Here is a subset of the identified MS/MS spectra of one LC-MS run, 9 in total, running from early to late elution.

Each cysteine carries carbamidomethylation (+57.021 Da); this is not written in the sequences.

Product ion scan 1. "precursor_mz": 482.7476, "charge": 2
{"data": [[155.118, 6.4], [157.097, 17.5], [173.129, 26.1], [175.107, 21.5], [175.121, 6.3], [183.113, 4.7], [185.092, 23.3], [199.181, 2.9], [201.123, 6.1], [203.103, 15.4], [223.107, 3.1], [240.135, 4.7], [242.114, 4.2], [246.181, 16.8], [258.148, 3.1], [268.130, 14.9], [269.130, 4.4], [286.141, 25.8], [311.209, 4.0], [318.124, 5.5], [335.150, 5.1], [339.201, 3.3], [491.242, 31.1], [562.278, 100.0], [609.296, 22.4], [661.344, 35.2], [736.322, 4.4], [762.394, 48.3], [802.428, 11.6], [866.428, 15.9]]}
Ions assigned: 175.121 -> y1 +R, 335.150 -> y2 +C, 491.242 -> y4 +GV, 562.278 -> y5 +A, 661.344 -> y6 +V, 762.394 -> y7 +T, 203.103 -> b2 +TT, 318.124 -> y2-NH3, 185.092 -> b2-H2O, 286.141 -> b3-H2O, 175.107 -> a2, 157.097 -> internal GV, 173.129 -> internal TV-CO, 183.113 -> internal TV-H2O, 201.123 -> internal TV
Best match: TTTVAGVCR (almost certain, 99%)
Mods: only the fixed ones; Monoisotopic mass: 963.4808 Da; Precursor error: -0.1 ppm; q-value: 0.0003; Order taken from the database: G6-V7

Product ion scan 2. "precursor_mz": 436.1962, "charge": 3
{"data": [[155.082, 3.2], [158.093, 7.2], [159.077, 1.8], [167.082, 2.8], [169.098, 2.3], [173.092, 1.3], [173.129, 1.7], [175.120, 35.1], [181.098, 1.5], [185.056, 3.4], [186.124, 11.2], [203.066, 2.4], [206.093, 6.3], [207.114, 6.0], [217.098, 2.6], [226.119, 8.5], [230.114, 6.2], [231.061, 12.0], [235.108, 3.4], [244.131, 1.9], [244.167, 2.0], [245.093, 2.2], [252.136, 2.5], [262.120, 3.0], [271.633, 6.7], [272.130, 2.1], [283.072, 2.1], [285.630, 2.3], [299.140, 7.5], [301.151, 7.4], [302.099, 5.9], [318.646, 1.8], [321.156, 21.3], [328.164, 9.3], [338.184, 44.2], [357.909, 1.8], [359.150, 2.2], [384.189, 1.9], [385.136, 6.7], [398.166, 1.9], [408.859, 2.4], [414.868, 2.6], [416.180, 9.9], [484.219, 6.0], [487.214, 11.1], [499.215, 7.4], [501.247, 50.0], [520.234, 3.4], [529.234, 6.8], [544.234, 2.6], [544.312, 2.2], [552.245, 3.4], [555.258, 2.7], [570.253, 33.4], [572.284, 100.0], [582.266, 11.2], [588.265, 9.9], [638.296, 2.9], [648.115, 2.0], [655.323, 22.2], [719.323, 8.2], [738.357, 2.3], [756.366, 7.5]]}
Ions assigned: 175.120 -> y1 +R, 338.184 -> y2 +Y, 501.247 -> y3 +Y, 572.284 -> y4 +A, 719.323 -> y5 +M[Oxidation], 186.124 -> b2 +GK, 301.151 -> b3 +D, 416.180 -> b4 +D, 487.214 -> b5 +A, 588.265 -> b6 +T, 158.093 -> y1-NH3, 321.156 -> y2-NH3, 484.219 -> y3-NH3, 555.258 -> y4-NH3, 655.323 -> y5-CH4SO, 756.366 -> y6-CH4SO, 169.098 -> b2-NH3, 398.166 -> b4-H2O, 235.108 -> b5-H2O 2+, 570.253 -> b6-H2O, 285.630 -> b6-H2O 2+, 359.150 -> b7-H2O 2+, 414.868 -> p-CH4SO 3+, 155.082 -> internal AT-H2O, 173.092 -> internal AT, 203.066 -> internal DD-CO, 231.061 -> internal DD, 244.131 -> internal KD, 302.099 -> internal DDA
Best match: GKDDATM[Oxidation]AYYR (almost certain, 99%)
Mods: oxidation on M7; Monoisotopic mass: 1305.5660 Da; Precursor error: +0.6 ppm; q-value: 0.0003; Order taken from the database: G1-K2

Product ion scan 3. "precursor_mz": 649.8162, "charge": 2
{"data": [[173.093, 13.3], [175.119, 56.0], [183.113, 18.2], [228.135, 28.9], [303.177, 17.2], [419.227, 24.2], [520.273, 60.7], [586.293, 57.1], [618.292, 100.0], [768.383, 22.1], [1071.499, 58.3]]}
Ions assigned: 419.227 -> y4, 520.273 -> y5 +T, 768.383 -> y7 +TF, 1071.499 -> y10 +STD, 228.135 -> b2 +IN
Best match: INSTDTFTSNAK (highly likely, 90%)
Mods: none; Monoisotopic mass: 1297.6150 Da; Precursor error: +2.2 ppm; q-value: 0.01; Order taken from the database: I1-N2, S3-D5, T6-F7, S9-K12

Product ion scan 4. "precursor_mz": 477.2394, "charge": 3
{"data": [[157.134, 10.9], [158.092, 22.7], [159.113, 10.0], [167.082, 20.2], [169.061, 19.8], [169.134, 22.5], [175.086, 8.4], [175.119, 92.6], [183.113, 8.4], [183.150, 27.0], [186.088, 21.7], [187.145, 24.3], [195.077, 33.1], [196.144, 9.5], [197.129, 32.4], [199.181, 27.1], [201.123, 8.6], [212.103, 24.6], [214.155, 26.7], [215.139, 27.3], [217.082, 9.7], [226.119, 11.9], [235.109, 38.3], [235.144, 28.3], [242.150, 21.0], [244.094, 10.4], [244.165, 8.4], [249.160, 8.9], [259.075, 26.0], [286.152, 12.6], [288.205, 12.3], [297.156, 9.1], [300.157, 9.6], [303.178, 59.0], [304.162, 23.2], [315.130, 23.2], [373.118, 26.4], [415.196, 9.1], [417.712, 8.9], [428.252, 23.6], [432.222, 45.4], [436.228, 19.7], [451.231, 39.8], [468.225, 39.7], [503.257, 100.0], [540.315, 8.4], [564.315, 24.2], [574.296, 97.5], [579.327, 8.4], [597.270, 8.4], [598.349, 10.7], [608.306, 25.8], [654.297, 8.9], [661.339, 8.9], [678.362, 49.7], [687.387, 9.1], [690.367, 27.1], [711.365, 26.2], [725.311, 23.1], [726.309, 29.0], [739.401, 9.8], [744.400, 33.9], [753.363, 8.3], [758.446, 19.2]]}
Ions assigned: 175.119 -> y1 +R, 303.178 -> y3 +GA, 432.222 -> y4 +E, 503.257 -> y5 +A, 574.296 -> y6 +A, 744.400 -> y8 +GL, 186.088 -> b2 +AN, 315.130 -> b3 +E, 286.152 -> y3-NH3, 415.196 -> y4-NH3, 169.061 -> b2-NH3, 597.270 -> b7-H2O, 726.309 -> b9-NH3, 158.092 -> a2, 242.150 -> internal AGL
Best match: ANEAASAAGLAAEGAR (almost certain, 99%)
Mods: none; Monoisotopic mass: 1428.6957 Da; Precursor error: +0.5 ppm; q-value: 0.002; Order taken from the database: A1-N2, A4-A8, G9-L10, G14-A15

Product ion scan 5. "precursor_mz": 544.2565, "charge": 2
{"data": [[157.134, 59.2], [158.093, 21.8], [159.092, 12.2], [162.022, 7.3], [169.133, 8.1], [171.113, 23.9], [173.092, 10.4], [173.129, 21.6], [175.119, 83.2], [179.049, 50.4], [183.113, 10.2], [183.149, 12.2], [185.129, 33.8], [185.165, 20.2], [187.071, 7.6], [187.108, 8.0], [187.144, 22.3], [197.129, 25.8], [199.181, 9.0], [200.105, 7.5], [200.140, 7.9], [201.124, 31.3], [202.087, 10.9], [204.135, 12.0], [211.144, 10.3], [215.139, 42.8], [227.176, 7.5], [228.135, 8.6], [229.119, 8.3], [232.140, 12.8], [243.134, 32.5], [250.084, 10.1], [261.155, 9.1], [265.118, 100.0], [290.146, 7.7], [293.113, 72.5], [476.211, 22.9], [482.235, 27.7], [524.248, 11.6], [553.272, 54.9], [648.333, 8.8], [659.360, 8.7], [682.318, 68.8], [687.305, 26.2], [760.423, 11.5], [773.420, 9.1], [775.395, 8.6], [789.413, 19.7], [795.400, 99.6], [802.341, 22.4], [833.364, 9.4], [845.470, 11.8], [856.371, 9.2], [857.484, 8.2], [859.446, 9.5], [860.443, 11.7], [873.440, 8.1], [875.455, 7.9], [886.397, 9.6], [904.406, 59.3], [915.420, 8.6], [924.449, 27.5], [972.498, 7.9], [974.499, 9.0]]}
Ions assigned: 175.119 -> y1 +R, 290.146 -> y2 +D, 524.248 -> y4 +AY, 687.305 -> y5 +Y, 802.341 -> y6 +D, 915.420 -> y7 +L, 173.092 -> b2 +AT, 158.093 -> y1-NH3
Best match: ATLDYAYDR (highly likely, 90%)
Mods: none; Monoisotopic mass: 1086.4982 Da; Precursor error: +0.2 ppm; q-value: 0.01; Order taken from the database: A1-T2, A6-Y7

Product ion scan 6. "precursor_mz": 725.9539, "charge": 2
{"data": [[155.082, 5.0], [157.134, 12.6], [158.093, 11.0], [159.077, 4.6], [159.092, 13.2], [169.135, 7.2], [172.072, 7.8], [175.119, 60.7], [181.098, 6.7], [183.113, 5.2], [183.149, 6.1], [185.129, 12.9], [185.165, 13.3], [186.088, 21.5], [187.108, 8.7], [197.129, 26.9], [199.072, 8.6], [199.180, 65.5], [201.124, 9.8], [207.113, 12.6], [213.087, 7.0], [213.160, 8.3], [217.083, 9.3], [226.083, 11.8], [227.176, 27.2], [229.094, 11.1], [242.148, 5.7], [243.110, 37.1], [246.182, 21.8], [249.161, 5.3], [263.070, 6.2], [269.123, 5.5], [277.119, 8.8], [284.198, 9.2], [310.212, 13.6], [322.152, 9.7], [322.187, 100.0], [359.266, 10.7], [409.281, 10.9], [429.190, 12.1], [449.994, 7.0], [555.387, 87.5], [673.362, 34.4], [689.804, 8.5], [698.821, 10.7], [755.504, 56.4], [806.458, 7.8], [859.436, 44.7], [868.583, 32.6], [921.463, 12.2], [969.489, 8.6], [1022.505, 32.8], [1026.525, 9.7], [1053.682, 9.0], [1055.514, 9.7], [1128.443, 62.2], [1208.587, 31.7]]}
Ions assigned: 246.182 -> y2 +VK, 359.266 -> y3 +I, 555.387 -> y5 +PV, 755.504 -> y7 +TV, 868.583 -> y8 +I, 227.176 -> b2 +LL, 284.198 -> b3 +G, 199.180 -> a2, 229.094 -> internal GNG, 310.212 -> internal PVI, 409.281 -> internal VPVI
Best match: LLGNGQITVPVIVK (almost certain, 99%)
Mods: none; Monoisotopic mass: 1449.8919 Da; Precursor error: +0.9 ppm; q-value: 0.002; Order taken from the database: N4-Q6, T8-V9, P10-V11, V13-K14

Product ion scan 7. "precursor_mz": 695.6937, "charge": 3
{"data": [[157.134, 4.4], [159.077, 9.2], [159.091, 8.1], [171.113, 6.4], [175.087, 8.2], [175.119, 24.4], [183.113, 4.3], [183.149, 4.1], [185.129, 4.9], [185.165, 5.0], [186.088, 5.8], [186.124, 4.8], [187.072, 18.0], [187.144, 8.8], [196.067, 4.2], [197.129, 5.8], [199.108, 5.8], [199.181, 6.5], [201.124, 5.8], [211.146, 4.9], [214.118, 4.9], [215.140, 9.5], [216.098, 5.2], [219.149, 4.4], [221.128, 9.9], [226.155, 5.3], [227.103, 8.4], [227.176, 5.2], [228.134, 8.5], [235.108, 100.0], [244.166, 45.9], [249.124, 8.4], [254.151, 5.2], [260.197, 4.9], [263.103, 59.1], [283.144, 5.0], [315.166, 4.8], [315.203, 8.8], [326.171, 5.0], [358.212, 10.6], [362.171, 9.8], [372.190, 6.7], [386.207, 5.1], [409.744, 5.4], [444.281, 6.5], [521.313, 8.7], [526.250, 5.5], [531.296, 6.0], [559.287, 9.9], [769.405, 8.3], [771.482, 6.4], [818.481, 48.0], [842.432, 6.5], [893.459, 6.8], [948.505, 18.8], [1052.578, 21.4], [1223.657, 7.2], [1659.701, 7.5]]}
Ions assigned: 260.197 -> y2 +IK, 521.313 -> y4 +NF, 818.481 -> y7 +PTV, 409.744 -> y7 2+, 1052.578 -> y9 +SF, 263.103 -> b2 +DF, 362.171 -> b3 +V, 948.505 -> y8-NH3, 235.108 -> a2, 159.077 -> internal SA, 171.113 -> internal PT-CO, 183.113 -> internal TV-H2O, 186.088 -> internal AN, 186.124 -> internal VN-CO, 199.108 -> internal PT, 201.124 -> internal TV, 214.118 -> internal VN, 216.098 -> internal NT, 228.134 -> internal NL, 315.166 -> internal TVN, 372.190 -> internal VSAN, 386.207 -> internal SANL, 559.287 -> internal PTVNF
Best match: DFVSANLNTASFPTVNFIK (highly likely, 90%)
Mods: none; Monoisotopic mass: 2084.0579 Da; Precursor error: +0.7 ppm; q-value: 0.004; Order taken from the database: D1-F2, S4-A10, S11-F12, P13-V15, N16-F17, I18-K19

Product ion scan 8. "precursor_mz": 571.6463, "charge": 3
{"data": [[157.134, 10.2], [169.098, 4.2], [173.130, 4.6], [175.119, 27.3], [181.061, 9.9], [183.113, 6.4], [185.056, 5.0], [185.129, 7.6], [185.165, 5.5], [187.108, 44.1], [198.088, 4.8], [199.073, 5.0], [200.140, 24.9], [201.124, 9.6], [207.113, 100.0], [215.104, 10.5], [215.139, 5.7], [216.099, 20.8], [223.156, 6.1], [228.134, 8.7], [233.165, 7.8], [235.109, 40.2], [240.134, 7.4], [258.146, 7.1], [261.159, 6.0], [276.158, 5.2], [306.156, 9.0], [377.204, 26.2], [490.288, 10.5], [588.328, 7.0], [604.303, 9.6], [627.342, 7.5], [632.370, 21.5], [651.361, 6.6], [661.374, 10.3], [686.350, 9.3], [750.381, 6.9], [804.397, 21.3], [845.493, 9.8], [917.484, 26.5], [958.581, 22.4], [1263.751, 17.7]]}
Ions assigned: 276.158 -> y2 +EK, 377.204 -> y3 +T, 490.288 -> y4 +L, 845.493 -> y7 +ELI, 958.581 -> y8 +I, 1263.751 -> y11 +PAH, 632.370 -> y11 2+, 235.109 -> b2 +YA, 258.146 -> y2-H2O, 207.113 -> a2, 169.098 -> internal PA, 198.088 -> internal SQ-H2O, 215.139 -> internal LT, 216.099 -> internal SQ, 306.156 -> internal PAH
Best match: YASQPAHIELILTEK (almost certain, 99%)
Mods: none; Monoisotopic mass: 1711.9145 Da; Precursor error: +1.5 ppm; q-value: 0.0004; Order taken from the database: Y1-A2, S3-Q4, P5-H7, E9-I11, E14-K15

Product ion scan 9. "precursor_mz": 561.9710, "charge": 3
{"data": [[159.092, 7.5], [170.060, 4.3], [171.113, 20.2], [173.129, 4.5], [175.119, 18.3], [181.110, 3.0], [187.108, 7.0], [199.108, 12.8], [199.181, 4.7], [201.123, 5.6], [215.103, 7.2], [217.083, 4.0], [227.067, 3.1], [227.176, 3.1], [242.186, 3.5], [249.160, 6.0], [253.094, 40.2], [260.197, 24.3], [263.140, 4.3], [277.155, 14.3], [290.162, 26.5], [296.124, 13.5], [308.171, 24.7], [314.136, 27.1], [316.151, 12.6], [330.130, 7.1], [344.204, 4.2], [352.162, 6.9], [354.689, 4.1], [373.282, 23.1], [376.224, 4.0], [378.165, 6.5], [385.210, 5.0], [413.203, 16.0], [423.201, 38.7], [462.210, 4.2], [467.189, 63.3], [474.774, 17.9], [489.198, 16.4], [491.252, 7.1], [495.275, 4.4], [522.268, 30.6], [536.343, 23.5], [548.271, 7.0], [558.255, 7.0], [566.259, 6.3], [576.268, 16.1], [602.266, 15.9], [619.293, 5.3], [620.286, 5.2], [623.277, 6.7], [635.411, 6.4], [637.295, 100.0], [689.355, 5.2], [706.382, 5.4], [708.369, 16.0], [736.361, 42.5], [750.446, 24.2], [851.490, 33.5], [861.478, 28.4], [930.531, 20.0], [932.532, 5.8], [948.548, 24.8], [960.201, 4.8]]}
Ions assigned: 260.197 -> y2 +LK, 373.282 -> y3 +L, 536.343 -> y4 +Y, 635.411 -> y5 +V, 750.446 -> y6 +D, 851.490 -> y7 +T, 948.548 -> y8 +P, 474.774 -> y8 2+, 171.113 -> b2 +GI, 308.171 -> b3 +H, 423.201 -> b4 +D, 522.268 -> b5 +V, 637.295 -> b6 +D, 736.361 -> b7 +V, 242.186 -> y2-H2O, 930.531 -> y8-H2O, 290.162 -> b3-H2O, 619.293 -> b6-H2O, 708.369 -> a7, 187.108 -> internal DV-CO, 199.108 -> internal PT, 199.181 -> internal LL-CO, 215.103 -> internal DV, 217.083 -> internal TD, 227.176 -> internal LL, 249.160 -> internal YL-CO, 253.094 -> internal HD, 263.140 -> internal VY, 277.155 -> internal YL, 296.124 -> internal PTD-H2O, 314.136 -> internal PTD, 316.151 -> internal TDV, 330.130 -> internal DVD, 352.162 -> internal HDV, 376.224 -> internal VYL, 378.165 -> internal DVY, 413.203 -> internal DVPT, 467.189 -> internal HDVD, 491.252 -> internal DVYL, 576.268 -> internal PTDVY, 689.355 -> internal PTDVYL
Best match: GIHDVDVPTDVYLLK (almost certain, 99%)
Mods: none; Monoisotopic mass: 1682.8879 Da; Precursor error: +1.9 ppm; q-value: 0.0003; Order taken from the database: G1-I2, L14-K15

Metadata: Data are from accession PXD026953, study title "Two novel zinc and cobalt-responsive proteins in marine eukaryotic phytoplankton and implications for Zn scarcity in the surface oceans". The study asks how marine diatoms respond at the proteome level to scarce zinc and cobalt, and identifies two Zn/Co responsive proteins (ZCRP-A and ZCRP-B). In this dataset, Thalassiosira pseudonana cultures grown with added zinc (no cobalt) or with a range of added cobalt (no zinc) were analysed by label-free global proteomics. Sample conditions: organism: Thalassiosira pseudonana; strain: CCMP1335; material: whole cells; treatment: cobalt added (no zinc); time: log phase; medium: EDTA-buffered trace metal seawater medium. Peptides were produced with trypsin as the protease. Run on Q Exactive.